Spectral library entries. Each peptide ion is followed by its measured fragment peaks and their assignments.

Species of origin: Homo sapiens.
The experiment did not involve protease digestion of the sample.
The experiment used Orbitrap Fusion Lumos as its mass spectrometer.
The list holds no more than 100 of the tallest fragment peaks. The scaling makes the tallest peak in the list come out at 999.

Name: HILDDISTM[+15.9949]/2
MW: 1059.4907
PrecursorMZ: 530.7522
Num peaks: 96
102.055 13 y(1)-CH4SO
103.039 40
103.457 13
103.706 13
104.070 21
107.085 15
108.311 14
110.071 145 Imm-H
115.393 15
115.991 16
116.625 17
119.776 14
120.081 999
121.961 16
125.531 16
129.102 130
130.482 16
131.888 16
132.102 208
133.086 32
136.076 253
145.383 22
147.065 25
149.026 39
155.117 39
157.133 87
166.053 771 y(1)
173.128 45
178.146 114
185.091 97
185.128 123
187.126 23
189.059 20
191.118 561
199.089 32
201.123 27
203.103 44 y(2)-CH4SO
207.112 112
207.122 25
219.113 336
219.134 45
223.155 288 a(2)
226.155 128
229.154 28
235.108 108
249.090 107 y(2)-H2O
251.150 318 b(2)
253.031 41
254.113 46
267.100 443 y(2)
318.111 404
336.122 38 y(3)-H2O
346.223 100 b(3)-H2O
350.133 43
364.233 54 b(3)
386.707 35
392.693 43
400.099 63
406.691 32
407.141 50
421.221 38
427.781 28
429.267 17
439.230 107
479.261 143 b(4)
480.743 32
486.281 109
489.746 58
508.184 33
525.339 34
563.299 46
576.277 54 b(5)-H2O
594.287 760 b(5)
622.390 31
623.218 37
642.341 58
660.355 500
679.376 182 a(6)
681.322 115
687.358 37
699.284 48
707.370 487 b(6)
710.248 53
733.348 62
776.393 252 b(7)-H2O
794.408 61 b(7)
812.373 167
841.340 614
856.522 968
859.437 173 y(8)-CH4SO
861.445 41
877.439 142 b(8)-H2O
912.375 333
971.549 53
1042.589 439
1205.650 845
Confidence: 99%

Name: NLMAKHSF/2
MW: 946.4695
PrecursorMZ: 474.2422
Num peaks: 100
110.071 202 Imm-H
118.086 42
120.081 753 Imm-F
129.102 542
136.076 70
144.081 103
155.118 65
159.113 56
166.086 105 y(1)
173.092 124
173.107 111
177.102 76
183.112 89
187.107 61
188.071 39
200.139 881 a(2)
201.087 50
203.118 52
205.097 210
205.118 262
217.097 220
223.155 82
225.097 55
226.155 126
228.134 235 b(2)
231.124 76
251.150 138
253.118 84 y(2)
318.180 68
338.145 138
359.174 76 b(3)
372.167 90 y(3)-H2O
372.733 172
390.176 312 y(3)
398.233 108
401.250 240
407.214 42
407.239 97
413.207 44
416.244 527
425.250 310
427.276 60
450.227 181
451.781 94
465.779 162
466.271 53
468.237 100 int. MAKH
496.324 37
518.271 114 y(4)
529.300 41
540.360 77
543.299 46
545.320 50
548.318 39
553.285 70
555.270 131
560.352 67
568.279 74
571.295 345 y(5)-H2O
589.308 264 y(5)
597.383 128
616.356 58
631.388 366
633.384 59
642.367 228
670.362 438
677.353 180 b(6)-H2O
702.336 168 y(6)-H2O
702.422 46
705.343 294
716.456 37
720.349 999 y(6)
730.334 50
732.400 41
738.350 62
744.454 798
783.480 55
784.465 54
800.411 114
801.493 733
801.545 124
818.431 48
829.539 283
831.479 65
833.431 179 y(7)
843.416 348
849.493 170
901.451 108
927.488 81
929.451 118
946.627 240
948.138 72
948.806 82
955.487 145
969.487 169
1018.504 85
1082.566 54
1127.567 241
1155.559 249
1315.657 115
Confidence: 99%

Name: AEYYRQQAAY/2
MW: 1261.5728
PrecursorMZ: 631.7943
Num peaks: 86
115.087 17 int. AA-CO
129.102 13
136.076 301 Imm-Y
143.081 35 int. AA
155.081 33
165.055 81
173.092 175 a(2)
182.081 374 y(1)
201.087 228 b(2)
207.113 22
227.102 26
253.118 225 y(2)
299.138 21
311.135 17
324.154 19 y(3)
364.150 67 b(3)
382.172 12
397.207 13
447.708 13
484.265 10 int. RQQA
531.272 19
531.756 12 y(8)++
548.294 12
555.300 12
576.289 23 int. YRQQ
611.294 15 int. YYRQ
612.276 10 int. EYYR
628.319 45
647.326 41
683.314 86 b(5)
691.314 16
701.336 15
711.357 53
718.363 47
719.353 24 y(6)-NH3
722.325 21
736.374 132 y(6)
739.352 141
754.351 10
755.381 11
756.379 31
765.364 23
776.370 14
782.395 54
783.380 23 a(6)
793.363 48 b(6)-H2O
804.400 27
810.389 214
811.378 124 b(6)
827.416 14
828.401 145
830.380 16
836.409 34
847.406 74
850.383 49
853.432 64
864.399 65
867.389 18
881.426 258
899.436 291 y(7)
901.415 13
904.397 11
911.436 137 a(7)
918.442 51
921.421 85 b(7)-H2O
922.409 48 b(7)-NH3
933.442 30
939.431 606 b(7)
952.461 24
965.448 150
975.433 28
982.474 362 a(8)
992.461 134 b(8)-H2O
993.444 103 b(8)-NH3
1010.468 999 b(8)
1036.489 50
1045.473 65 y(8)-NH3
1053.511 153 a(9)
1062.500 538 y(8)
1064.479 44 b(9)-NH3
1081.505 606 b(9)
1099.516 10
1165.597 19
1191.542 16 y(9)
1244.579 12
1261.614 102
Confidence: 99%

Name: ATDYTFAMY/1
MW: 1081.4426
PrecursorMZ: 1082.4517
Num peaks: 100
104.053 127 Imm-M
120.081 420 Imm-F
127.086 107
136.076 644 Imm-Y
145.097 116 a(2)
155.081 235
173.092 273 b(2)
175.090 144
182.081 133 y(1)
191.118 163
203.085 167
203.118 140
217.082 265
217.133 191
219.113 632
221.128 359
231.112 262
237.123 137
245.128 389
247.107 441
249.123 618
251.102 471
261.090 123
265.118 344
270.108 795
275.139 187
279.097 184
285.122 113
288.118 718 b(3)
302.149 425
313.121 323 y(2)
314.133 111
318.144 116
320.160 958
326.134 105
334.139 166
339.170 98
341.144 135
344.123 112
344.145 99
344.196 172
349.154 146
353.145 118
359.154 101
362.134 999
367.164 115
371.155 224
373.186 153
375.132 214
380.144 612
390.165 224
391.196 150
394.175 443
403.197 100
405.175 139
412.186 188
417.176 149
418.155 110
423.186 261 a(4)
433.168 157 b(4)-H2O
435.187 194
438.201 206
445.171 262
451.179 173 b(4)
461.203 122
463.181 525
465.213 117
471.179 130
481.193 197
483.222 173
488.213 176
489.197 282
500.212 207
506.224 161
507.207 98
509.201 223
516.208 245
518.224 195
525.233 109
534.218 425 b(5)-H2O
552.230 268 b(5)
560.235 213
570.254 124
572.234 182
580.241 178
589.260 132
592.237 105
598.250 206
602.224 126
605.256 117
610.249 165
618.254 104
636.264 169
653.293 163
663.277 204
681.286 374 b(6)-H2O
699.295 129 b(6)
734.316 164
752.324 305 b(7)-H2O
770.332 106 b(7)
Confidence: 99%